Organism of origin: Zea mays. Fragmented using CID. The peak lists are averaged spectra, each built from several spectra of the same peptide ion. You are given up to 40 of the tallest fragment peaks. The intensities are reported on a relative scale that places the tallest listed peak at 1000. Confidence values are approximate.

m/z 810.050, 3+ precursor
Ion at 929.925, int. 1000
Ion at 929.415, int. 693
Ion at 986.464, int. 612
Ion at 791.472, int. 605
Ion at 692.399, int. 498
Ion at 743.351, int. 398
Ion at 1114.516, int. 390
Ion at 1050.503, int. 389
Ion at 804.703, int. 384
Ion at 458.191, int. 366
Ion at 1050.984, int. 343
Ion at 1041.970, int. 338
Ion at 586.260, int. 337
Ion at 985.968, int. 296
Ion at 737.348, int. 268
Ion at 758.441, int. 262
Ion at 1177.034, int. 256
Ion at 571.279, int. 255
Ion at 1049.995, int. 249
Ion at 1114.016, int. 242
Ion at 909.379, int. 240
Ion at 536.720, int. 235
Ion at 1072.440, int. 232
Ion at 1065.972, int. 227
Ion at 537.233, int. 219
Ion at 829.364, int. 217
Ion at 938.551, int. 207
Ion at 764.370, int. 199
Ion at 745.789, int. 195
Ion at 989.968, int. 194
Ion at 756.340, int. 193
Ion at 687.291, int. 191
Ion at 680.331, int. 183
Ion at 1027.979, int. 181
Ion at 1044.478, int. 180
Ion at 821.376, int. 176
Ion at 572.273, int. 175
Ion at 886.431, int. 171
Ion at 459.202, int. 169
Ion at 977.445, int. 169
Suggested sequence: SNQQLTDDHC[+57.0215]QYFVYQLLR
Confidence in the match: 90%
Mods: carbamidomethylation on C10
Elemental formula: C106H158N30O34S
Calculated monoisotopic mass: 2427.1277 Da
Matched intensity: 55%
Bonds covered: 8 of 18
Peak assignments:
- 929.925: y14^2+ 13C
- 929.415: y14^2+
- 986.464: y15^2+ 13C
- 791.472: y6
- 692.399: y5
- 1114.516: y17^2+ 13C
- 1050.503: y16^2+ 13C
- 458.191: b4
- 985.968: y15^2+
- 571.279: b5
- 1049.995: y16^2+
- 1114.016: y17^2+
- 938.551: y7
- 745.789: b12^2+
- 821.376: y12^2+
- 572.273: b5 13C
- 459.202: b4 13C
- 977.445: y15-17^2+